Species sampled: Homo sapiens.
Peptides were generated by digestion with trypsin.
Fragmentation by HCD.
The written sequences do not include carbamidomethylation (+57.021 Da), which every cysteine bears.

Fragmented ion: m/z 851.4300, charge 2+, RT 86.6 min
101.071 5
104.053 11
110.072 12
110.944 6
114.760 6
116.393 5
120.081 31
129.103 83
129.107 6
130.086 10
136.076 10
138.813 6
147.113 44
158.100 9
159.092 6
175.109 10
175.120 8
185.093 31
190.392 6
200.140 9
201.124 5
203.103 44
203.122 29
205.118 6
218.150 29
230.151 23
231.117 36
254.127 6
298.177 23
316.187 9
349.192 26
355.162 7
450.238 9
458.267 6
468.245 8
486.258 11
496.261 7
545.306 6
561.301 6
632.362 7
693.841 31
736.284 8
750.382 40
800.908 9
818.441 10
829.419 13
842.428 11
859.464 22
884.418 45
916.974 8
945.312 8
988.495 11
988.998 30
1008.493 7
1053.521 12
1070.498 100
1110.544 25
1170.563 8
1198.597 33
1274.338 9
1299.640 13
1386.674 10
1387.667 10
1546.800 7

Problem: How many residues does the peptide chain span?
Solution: Residue count: 15.

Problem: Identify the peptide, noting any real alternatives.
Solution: TTLSTKWGETTFMAK (99%)

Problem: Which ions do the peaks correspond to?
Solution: 104.053 [imm M], 120.081 [imm F], 129.103 [y1-H2O], 130.086 [y1-NH3], 147.113 [y1], 159.092 [imm W], 175.109 [a2], 185.093 [b2-H2O], 200.140 [y2-H2O], 201.124 [y2-NH3], 203.103 [b2], 218.150 [y2], 230.151 [int(TK)], 298.177 [b3-H2O], 316.187 [b3], 349.192 [y3], 486.258 [b5-H2O], 496.261 [y4], 632.362 [b6], 693.841 [y12^2], 750.382 [y13^2], 800.908 [y14^2], 818.441 [b7], 842.428 [prec-H2O^2], 884.418 [y8], 1070.498 [y9], 1198.597 [y10], 1299.640 [y11], 1386.674 [y12], 1387.667 [y12 iso1]

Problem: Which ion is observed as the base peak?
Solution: The ion observed at m/z 1070.498 is y9. It represents the last 9 residues (WGETTFMAK), charge 1+.